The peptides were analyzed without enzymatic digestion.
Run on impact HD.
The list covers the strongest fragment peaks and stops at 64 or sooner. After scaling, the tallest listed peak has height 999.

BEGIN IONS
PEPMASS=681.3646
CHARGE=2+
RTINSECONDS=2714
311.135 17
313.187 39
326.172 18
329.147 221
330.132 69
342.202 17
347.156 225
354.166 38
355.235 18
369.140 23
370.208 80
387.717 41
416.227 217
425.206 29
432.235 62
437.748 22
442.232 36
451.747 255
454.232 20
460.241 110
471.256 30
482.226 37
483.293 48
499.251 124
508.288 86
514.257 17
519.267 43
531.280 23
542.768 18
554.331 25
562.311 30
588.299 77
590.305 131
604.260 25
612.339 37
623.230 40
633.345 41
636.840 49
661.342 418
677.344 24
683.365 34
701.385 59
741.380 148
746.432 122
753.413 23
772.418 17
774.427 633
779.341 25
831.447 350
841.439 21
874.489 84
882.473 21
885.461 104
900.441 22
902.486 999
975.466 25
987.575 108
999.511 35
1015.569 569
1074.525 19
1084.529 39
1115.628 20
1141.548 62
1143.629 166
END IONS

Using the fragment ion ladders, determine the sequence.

The precursor sits at m/z 681.3646 with charge 2+, so the neutral mass is 1360.715 Da.

y-ion ladder, read starting at the C-terminus, from H2O plus a proton (19.018):
y ion 347.156: +328.138 = a gap of unknown composition
y ion 460.241: +113.085 = L/I
y ion 531.280: +71.039 = A
y ion 588.299: +57.019 = G
y ion 701.385: +113.086 = L/I
y ion 772.418: +71.033 = A
Remaining mass between the last y ion and MH+: 589.30 = a gap of unknown composition

b series, N-terminal end first, starting from the mass of a proton (1.007):
b ion 432.235: +431.228 = a gap of unknown composition
b ion 519.267: +87.032 = S
b ion 590.305: +71.038 = A
b ion 661.342: +71.037 = A
b ion 774.427: +113.085 = L/I
b ion 831.447: +57.020 = G
b ion 902.486: +71.039 = A
b ion 1015.569: +113.083 = L/I
b ion 1143.629: +128.060 = Q
MH+ - H2O - last b ion: 200.08 = a gap that fits A + E (order open)

That gives {431.228}SAALGALQ{200.08}; these steps do not settle the rest. Mass does not tell L from I, so L stands for either.

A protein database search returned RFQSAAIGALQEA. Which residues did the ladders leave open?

431.228 = RFQ (calculated 431.228)
200.08 = EA (calculated 200.080)
Its calculated mass is 1360.710 Da, and the precursor gives 1360.715.

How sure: 0.99
Fragment ions: {"347.156": "y3 +QEA", "460.241": "y4 +L", "531.280": "y5 +A", "588.299": "y6 +G", "701.385": "y7 +I", "772.418": "y8 +A", "432.235": "b3 +RFQ", "519.267": "b4 +S", "590.305": "b5 +A", "661.342": "b6 +A", "774.427": "b7 +I", "387.717": "b7++", "831.447": "b8 +G", "416.227": "b8++", "902.486": "b9 +A", "451.747": "b9++", "1015.569": "b10 +L", "508.288": "b10++", "1143.629": "b11 +Q", "636.840": "b12++ +E", "329.147": "y3-H2O", "330.132": "y3-NH3", "442.232": "y4-H2O", "885.461": "b9-NH3", "562.311": "a5", "633.345": "a6", "746.432": "a7", "874.489": "a9", "987.575": "a10", "1115.628": "a11", "313.187": "internal ALQ", "355.235": "internal IGAL", "370.208": "internal GALQ"}